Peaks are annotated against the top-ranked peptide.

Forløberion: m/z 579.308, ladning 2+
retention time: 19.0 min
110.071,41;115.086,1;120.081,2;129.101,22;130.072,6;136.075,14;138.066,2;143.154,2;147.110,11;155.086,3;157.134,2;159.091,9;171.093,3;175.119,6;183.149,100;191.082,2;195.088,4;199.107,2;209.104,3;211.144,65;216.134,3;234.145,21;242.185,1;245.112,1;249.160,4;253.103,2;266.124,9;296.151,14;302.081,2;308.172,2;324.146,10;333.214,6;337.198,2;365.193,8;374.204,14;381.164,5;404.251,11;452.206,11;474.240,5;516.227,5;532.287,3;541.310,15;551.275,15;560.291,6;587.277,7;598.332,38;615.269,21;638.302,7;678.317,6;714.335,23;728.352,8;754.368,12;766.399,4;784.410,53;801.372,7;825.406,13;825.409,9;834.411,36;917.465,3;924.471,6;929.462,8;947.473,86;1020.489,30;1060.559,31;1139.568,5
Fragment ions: y2 +SK = 234.145; y3 +V = 333.214; y4 +A = 404.251; y5 +H = 541.310; y6 +G = 598.332; y7 +W = 784.410; y8 +Y = 947.473; y8++ = 474.240; y9 +L = 1060.559; b2 +PL = 211.144; b3 +Y = 374.204; b4 +W = 560.291; b6 +GH = 754.368; b7 +A = 825.406; b8 +V = 924.471; y1-H2O = 129.101; y2-H2O = 216.134; y7-H2O = 766.399; y8-H2O = 929.462; a2 = 183.149; internal-GH = 195.088; internal-HA = 209.104; internal-GHA = 266.124; internal-HAV = 308.172; internal-GHAV = 365.193; internal-WGHA = 452.206; H immonium = 110.071; Y immonium = 136.075; W immonium = 159.091
Likeliest peptide: PLYWGHAVSK (almost certain)
Modified residues: none
Elemental formula: C56H80N14O13
Calculated monoisotopic mass: 1156.6029 Da
Intensity explained: 70%
Bond coverage: 8 of 9
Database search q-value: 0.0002
Cleavage: one end was not made by the enzyme

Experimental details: Digestion: trypsin.